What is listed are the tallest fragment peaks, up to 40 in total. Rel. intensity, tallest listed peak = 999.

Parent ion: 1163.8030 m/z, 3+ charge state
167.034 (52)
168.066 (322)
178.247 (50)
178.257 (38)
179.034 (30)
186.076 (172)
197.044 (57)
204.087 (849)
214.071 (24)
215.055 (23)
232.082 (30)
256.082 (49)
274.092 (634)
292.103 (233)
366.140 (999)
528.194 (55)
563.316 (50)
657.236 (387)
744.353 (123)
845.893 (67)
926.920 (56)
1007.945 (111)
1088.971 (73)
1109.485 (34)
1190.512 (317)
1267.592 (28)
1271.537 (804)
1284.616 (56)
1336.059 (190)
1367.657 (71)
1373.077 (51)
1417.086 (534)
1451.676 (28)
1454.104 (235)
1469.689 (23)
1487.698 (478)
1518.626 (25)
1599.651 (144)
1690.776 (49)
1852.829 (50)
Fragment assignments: none made
Best hit: unassigned
Precursor neutral mass: 3488.387 Da

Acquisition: Sample: Homo sapiens. Sample conditions: material: blood plasma IgG; clinical group: healthy control. The sample was digested using trypsin. These are HCD spectra acquired on Orbitrap Fusion Lumos.